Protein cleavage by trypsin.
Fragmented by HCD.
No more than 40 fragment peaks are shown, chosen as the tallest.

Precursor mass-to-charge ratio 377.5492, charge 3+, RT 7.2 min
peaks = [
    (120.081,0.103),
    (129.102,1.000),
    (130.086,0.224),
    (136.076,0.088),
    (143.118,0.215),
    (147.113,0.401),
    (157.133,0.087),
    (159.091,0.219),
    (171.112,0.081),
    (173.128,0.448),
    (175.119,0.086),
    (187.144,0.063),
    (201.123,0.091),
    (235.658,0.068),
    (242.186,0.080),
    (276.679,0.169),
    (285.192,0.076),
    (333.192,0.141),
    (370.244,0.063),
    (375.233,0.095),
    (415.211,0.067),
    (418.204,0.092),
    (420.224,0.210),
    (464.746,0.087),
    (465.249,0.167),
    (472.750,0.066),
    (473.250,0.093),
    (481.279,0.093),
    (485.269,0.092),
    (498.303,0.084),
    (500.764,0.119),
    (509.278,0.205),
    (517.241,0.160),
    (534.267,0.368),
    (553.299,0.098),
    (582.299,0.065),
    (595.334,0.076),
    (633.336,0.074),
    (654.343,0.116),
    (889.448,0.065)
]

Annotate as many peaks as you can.
129.102 → y1-H2O
147.113 → y1
534.267 → y4
130.086 → y1-NH3
159.091 → immonium W
420.224 → y3
509.278 → y8++
517.241 → y4-NH3
333.192 → y2
500.764 → y8-NH3++
481.279 → b4-NH3
498.303 → b4
242.186 → b2
633.336 → y5
889.448 → y7
370.244 → b3

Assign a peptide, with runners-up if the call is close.
1. LKQQVNSWK (prob. 0.99)

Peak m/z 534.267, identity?
mz=534.267; ion=y4; description=the last 4 residues (NSWK), charge 1+

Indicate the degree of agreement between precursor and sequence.
Expected m/z 377.5487; deviation +1.2 ppm.